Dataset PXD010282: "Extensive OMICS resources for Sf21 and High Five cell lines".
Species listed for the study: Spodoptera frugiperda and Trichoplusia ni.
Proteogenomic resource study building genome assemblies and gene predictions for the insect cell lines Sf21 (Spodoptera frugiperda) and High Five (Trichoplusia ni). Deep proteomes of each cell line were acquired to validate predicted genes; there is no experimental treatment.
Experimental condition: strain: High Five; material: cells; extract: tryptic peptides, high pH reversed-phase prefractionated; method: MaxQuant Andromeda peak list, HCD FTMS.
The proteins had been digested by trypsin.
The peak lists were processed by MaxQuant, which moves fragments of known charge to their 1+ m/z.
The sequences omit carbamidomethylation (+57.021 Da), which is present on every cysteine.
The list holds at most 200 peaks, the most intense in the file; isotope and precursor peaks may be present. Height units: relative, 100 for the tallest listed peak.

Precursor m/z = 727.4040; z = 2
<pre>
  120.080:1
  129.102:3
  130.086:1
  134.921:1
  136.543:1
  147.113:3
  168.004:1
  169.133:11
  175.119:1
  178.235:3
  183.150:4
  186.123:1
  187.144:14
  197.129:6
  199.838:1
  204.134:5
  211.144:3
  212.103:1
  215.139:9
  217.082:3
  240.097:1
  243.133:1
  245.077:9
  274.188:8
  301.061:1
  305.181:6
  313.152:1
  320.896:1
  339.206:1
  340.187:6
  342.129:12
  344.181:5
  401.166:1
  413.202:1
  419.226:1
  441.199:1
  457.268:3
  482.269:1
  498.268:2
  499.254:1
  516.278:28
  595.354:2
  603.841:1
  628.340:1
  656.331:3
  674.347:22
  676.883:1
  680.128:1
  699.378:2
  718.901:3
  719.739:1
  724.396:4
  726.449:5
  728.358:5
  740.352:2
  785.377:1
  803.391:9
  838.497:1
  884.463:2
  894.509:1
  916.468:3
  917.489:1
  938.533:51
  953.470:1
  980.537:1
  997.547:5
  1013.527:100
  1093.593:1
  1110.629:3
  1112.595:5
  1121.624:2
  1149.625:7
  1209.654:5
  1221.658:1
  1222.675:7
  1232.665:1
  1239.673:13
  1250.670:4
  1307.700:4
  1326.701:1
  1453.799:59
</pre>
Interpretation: TLELLRPDPNTGK (0.99)
Molecular formula: C63H108N18O21
Bonds covered: 10 of 12
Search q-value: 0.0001
Matched peaks:
129.102 y1-H2O
130.086 y1-NH3
147.113 y1
186.123 y2-H2O
187.144 a2
197.129 b2-H2O
204.134 y2
215.139 b2
305.181 y3
313.152 internal-PNT
344.181 b3
419.226 y4
457.268 b4
482.269 internal-LRPD
498.268 y5-H2O
499.254 y5-NH3
516.278 y5
676.883 y12^2
718.901 precursor-NH3^2
884.463 y8
938.533 b8
997.547 y9
1093.593 y10-NH3
1110.629 y10
1149.625 b10
1221.658 y11-H2O
1222.675 a11
1232.665 b11-H2O
1239.673 y11
1250.670 b11
1307.700 b12
1453.799 precursor